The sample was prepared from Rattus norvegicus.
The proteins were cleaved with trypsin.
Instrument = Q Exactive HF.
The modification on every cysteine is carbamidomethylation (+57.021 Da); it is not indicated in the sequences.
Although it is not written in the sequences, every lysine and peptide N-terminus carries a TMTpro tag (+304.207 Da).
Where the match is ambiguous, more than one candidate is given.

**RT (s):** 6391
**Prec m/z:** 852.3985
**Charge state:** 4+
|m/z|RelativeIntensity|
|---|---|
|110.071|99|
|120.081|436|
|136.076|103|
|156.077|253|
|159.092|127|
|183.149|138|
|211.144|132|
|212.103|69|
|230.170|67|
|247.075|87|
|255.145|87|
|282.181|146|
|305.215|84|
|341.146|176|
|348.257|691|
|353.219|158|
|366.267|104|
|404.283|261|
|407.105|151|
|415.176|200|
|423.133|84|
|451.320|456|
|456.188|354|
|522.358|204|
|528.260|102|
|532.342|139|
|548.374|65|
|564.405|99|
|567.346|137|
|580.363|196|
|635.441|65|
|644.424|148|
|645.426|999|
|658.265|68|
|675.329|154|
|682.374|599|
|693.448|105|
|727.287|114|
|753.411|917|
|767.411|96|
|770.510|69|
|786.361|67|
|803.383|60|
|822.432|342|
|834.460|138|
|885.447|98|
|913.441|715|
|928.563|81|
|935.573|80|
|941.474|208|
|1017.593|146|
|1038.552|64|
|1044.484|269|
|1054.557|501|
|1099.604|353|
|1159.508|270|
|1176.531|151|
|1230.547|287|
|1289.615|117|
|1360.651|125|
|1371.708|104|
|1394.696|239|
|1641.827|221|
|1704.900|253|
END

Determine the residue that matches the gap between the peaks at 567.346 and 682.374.
The separation is 115.028, consistent with aspartate (D) at residue mass 115.027.

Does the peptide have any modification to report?
No modification to report.

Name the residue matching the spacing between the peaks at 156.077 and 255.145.
With a residue mass of 99.068, valine (V) matches the gap of 99.068.

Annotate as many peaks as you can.
156.077 y1 | 255.145 y2 | 415.176 y3 | 528.260 y4 | 675.329 y5 | 803.383 y6 | 1176.531 y9 | 1289.615 y10 | 1360.651 y11 | 1641.827 y14 | 404.283 b1 | 567.346 b2 | 682.374 b3 | 753.411 b4 | 913.441 b5 | 1044.484 b6 | 1159.508 b7 | 1230.547 b8 | 786.361 y6-17 | 885.447 a5 | 183.149 int LP-28 | 211.144 int LP | 247.075 int MD | 282.181 int PLA | 353.219 int PLAA | 407.105 int CMD | 423.133 int FDC | 110.071 imm(H) | 120.081 imm(F) | 136.076 imm(Y) | 305.215 tag ion

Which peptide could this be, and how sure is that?
  VYDACMDAFDCLPLAALMNQQFLCVH, 0.99

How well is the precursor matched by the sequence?
The computed m/z is 852.3985; the error is therefore 0.0 ppm.

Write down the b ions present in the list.
b1, b2, b3, b4, b5, b6, b7 and b8.